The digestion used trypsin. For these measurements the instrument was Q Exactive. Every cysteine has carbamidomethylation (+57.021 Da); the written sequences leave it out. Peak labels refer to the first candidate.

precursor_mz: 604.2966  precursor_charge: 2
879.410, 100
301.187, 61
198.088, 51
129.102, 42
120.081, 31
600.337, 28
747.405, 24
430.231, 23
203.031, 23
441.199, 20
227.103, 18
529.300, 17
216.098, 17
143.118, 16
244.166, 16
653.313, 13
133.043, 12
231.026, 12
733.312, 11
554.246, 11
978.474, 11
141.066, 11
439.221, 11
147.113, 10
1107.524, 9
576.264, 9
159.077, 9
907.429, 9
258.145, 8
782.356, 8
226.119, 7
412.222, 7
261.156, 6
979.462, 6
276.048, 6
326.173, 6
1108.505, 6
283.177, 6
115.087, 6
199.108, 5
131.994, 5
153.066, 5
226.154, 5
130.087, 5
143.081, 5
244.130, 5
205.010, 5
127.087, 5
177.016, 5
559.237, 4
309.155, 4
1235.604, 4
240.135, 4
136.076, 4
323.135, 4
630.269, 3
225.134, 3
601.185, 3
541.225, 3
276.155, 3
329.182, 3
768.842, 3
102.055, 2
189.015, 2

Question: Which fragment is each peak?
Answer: y1 +K (147.113), y2 +E (276.155), y3 +Y (439.221), y4 +D (554.246), y5 +V (653.313), y6 +E (782.356), y7 +P (879.410), b2 +AS (159.077), b3 +G (216.098), b4 +L (329.182), y1-H2O (129.102), y1-NH3 (130.087), y2-H2O (258.145), b2-H2O (141.066), b3-H2O (198.088), a4 (301.187), PEV internal (326.173), PEVD internal (441.199), E immonium (102.055), Y immonium (136.076)

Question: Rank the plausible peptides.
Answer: ASGLPEVDYEK
Chance of being right: 0.99

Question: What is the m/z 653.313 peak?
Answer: The peak at m/z 653.313 is assigned to y5, which represents the last 5 residues (VDYEK), charge 1+.